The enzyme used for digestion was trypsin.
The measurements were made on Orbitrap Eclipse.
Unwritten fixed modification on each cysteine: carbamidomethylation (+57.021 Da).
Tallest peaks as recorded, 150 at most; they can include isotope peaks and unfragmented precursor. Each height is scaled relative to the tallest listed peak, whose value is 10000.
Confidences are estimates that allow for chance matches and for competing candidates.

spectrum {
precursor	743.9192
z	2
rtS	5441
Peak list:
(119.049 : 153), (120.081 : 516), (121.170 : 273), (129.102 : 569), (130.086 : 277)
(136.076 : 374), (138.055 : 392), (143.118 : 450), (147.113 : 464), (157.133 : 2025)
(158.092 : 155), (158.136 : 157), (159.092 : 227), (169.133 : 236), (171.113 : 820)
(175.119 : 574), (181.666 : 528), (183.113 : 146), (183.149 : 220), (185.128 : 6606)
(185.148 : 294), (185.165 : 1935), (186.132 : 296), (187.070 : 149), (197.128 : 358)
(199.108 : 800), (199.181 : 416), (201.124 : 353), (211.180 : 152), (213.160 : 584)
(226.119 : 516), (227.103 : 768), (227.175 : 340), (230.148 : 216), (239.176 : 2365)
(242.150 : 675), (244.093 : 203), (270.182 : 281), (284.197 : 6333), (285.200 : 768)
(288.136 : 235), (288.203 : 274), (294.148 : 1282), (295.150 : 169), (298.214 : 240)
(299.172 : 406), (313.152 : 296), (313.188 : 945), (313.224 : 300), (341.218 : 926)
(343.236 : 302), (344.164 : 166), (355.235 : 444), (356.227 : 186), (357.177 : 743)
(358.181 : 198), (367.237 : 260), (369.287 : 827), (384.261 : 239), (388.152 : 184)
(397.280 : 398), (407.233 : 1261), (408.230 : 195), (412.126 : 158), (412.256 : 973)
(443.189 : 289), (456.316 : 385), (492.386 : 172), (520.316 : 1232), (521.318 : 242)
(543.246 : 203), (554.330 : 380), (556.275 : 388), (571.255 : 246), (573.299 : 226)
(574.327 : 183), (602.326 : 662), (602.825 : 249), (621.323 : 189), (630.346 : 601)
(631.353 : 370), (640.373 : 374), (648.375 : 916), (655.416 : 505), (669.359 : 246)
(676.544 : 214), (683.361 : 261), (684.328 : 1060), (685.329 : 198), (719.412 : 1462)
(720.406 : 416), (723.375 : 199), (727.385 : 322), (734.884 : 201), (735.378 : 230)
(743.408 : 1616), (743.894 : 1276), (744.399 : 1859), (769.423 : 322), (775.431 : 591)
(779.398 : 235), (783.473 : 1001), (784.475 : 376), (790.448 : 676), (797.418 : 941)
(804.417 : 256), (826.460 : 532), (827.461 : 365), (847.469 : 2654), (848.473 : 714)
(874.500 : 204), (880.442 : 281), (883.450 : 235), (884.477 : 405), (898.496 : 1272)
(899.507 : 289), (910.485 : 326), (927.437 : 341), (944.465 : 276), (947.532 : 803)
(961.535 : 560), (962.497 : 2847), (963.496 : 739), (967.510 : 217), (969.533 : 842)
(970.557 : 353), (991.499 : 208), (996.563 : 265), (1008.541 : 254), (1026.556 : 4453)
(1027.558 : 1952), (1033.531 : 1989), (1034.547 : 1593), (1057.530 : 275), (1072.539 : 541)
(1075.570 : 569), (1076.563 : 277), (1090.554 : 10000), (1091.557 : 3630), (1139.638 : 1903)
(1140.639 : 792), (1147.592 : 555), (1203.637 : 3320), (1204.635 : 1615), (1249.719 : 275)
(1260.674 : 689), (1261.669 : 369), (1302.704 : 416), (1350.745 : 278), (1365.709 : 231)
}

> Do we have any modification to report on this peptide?
Yes, the peptide carries oxidation on M14.

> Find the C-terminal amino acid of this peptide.
K, that is, lysine.

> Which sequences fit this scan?
- IAVIGADGAAQLLM[Oxidation]K	0.99

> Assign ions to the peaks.
- 147.113: y1
- 294.148: y2
- 407.233: y3
- 520.316: y4
- 648.375: y5
- 719.412: y6
- 790.448: y7
- 847.469: y8
- 962.497: y9
- 1033.531: y10
- 1090.554: y11
- 1203.637: y12
- 602.326: y12++
- 1302.704: y13
- 185.128: b2
- 284.197: b3
- 397.280: b4
- 129.102: y1-H2O
- 130.086: y1-NH3
- 230.148: y2-CH4SO
- 343.236: y3-CH4SO
- 456.316: y4-CH4SO
- 655.416: y6-CH4SO
- 783.473: y8-CH4SO
- 898.496: y9-CH4SO
- 969.533: y10-CH4SO
- 1026.556: y11-CH4SO
- 1072.539: y11-H2O
- 1139.638: y12-CH4SO
- 157.133: a2
- 369.287: a4
- 143.118: int. AV-CO
- 171.113: int. AV
- 185.165: int. VI-CO
- 187.070: int. AD
- 199.181: int. LL-CO
- 213.160: int. VI
- 227.175: int. LL
- 242.150: int. QL
- 244.093: int. GAD
- 270.182: int. VIG
- 313.188: int. AQL
- 341.218: int. AVIG
- 355.235: int. QLL
- 357.177: int. IGAD
- 158.136: a2 M+1
- 186.132: b2 M+1
- 285.200: b3 M+1
- 295.150: y2 M+1
- 358.181: int. IGAD M+1
- 521.318: y4 M+1
- 602.825: y12++ M+1
- 784.475: y8-CH4SO M+1
- 848.473: y8 M+1
- 899.507: y9-CH4SO M+1
- 963.496: y9 M+1
- 1027.558: y11-CH4SO M+1
- 1091.557: y11 M+1
- 1140.639: y12-CH4SO M+1
- 1204.635: y12 M+1

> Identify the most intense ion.
For m/z 1090.554, the assignment is y11: the last 11 residues (GADGAAQLLMK), charge 1+.

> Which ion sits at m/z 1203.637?
The peak at m/z 1203.637 comes from y12, that is, the last 12 residues (IGADGAAQLLMK), charge 1+.

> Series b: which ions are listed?
b2, b3 and b4.

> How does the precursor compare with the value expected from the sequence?
The calculated value is m/z 743.9185, and the resulting error is +0.9 ppm.